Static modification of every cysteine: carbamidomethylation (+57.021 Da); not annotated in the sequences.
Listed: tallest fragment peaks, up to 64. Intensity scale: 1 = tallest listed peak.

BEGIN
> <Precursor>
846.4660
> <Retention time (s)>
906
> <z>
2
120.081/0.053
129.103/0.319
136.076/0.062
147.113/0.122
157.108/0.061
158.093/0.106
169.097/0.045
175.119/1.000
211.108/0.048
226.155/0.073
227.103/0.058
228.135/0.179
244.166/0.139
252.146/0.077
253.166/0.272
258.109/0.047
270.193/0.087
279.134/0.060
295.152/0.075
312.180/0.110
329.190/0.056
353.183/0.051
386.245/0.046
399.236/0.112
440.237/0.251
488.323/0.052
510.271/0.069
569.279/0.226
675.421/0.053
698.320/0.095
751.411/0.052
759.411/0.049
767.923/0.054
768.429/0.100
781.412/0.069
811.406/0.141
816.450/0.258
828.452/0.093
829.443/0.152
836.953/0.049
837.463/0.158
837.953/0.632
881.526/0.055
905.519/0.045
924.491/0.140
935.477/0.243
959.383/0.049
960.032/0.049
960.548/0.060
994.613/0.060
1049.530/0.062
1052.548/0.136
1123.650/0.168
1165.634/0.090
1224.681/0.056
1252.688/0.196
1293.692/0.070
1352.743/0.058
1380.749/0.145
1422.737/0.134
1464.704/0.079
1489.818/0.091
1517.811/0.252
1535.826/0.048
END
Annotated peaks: 157.108 (y1-H2O), 158.093 (y1-NH3), 175.119 (y1), 253.166 (b2-NH3), 258.109 (internal-EQ), 270.193 (b2), 295.152 (y2-NH3), 312.180 (y2), 399.236 (b3), 440.237 (y3), 510.271 (b4-NH3), 569.279 (y4), 698.320 (y5), 751.411 (b6-NH3), 759.411 (b12^2+), 781.412 (y12-NH3^2+), 811.406 (y6), 837.463 (prec-H2O^2+), 837.953 (prec-NH3^2+), 881.526 (b7), 924.491 (y7), 994.613 (b8), 1052.548 (y8), 1123.650 (b9), 1165.634 (y9), 1252.688 (b10), 1293.692 (y10), 1380.749 (b11), 1422.737 (y11), 1489.818 (a12), 1517.811 (b12)
First choice: LREQLQLLEEQHR 99%
Modified residues: none
Calculated mass: 1690.9115 Da
Matched intensity: 64%
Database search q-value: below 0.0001
Source protein: Plectin (PLEC, Q15149)
Position in protein: 2731-2743
Organism: Homo sapiens
Neutral mass: 1690.917 Da

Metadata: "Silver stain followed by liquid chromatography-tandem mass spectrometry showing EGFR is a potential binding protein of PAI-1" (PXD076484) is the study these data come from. Sample: Homo sapiens. The digesting enzyme was trypsin. Acquired on Q Exactive Plus with HCD.